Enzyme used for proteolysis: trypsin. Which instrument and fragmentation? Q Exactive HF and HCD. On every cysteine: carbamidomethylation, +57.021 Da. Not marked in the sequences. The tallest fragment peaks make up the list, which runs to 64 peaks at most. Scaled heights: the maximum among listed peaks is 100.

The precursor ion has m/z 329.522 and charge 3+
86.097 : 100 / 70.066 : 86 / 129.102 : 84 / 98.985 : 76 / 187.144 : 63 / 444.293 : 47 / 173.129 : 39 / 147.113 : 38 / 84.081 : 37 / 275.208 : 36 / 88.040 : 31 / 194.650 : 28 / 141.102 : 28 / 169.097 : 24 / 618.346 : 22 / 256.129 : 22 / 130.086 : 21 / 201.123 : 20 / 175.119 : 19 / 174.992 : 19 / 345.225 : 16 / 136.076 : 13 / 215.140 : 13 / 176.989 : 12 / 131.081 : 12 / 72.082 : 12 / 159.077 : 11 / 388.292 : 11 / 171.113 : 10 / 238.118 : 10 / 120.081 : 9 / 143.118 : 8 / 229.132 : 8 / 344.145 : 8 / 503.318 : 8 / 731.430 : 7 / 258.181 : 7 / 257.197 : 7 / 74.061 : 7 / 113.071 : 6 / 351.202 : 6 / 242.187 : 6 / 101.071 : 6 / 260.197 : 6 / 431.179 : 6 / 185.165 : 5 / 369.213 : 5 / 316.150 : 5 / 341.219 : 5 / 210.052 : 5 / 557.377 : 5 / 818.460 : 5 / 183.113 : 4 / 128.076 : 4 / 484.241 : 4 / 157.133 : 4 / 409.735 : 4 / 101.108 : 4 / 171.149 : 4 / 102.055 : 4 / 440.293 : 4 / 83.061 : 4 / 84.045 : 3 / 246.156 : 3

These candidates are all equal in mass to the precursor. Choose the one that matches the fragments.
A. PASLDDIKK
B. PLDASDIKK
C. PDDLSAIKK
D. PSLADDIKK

Best fit: A
b and y ions with a match: 14 for A, 7 for B, 5 for C and 9 for D.

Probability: 0.99
Peak labels: 147.113 -> y(1), 74.061 -> y(1)++, 275.208 -> y(2), 388.292 -> y(3), 194.650 -> y(3)++, 503.318 -> y(4), 618.346 -> y(5), 731.430 -> y(6), 818.460 -> y(7), 409.735 -> y(7)++, 169.097 -> b(2), 256.129 -> b(3), 369.213 -> b(4), 484.241 -> b(5), 129.102 -> y(1)-H2O, 130.086 -> y(1)-NH3, 257.197 -> y(2)-H2O, 258.181 -> y(2)-NH3, 238.118 -> b(3)-H2O, 351.202 -> b(4)-H2O, 141.102 -> a(2), 341.219 -> a(4), 131.081 -> int AS-CO, 159.077 -> int AS, 173.129 -> int SL-CO, 183.113 -> int SL-H2O, 201.123 -> int SL, 242.187 -> int IK, 316.150 -> int SLD, 344.145 -> int LDD, 431.179 -> int SLDD, 70.066 -> imm. P, 84.081 -> imm. K-NH3, 86.097 -> imm. L/I, 88.040 -> imm. D, 101.108 -> imm. K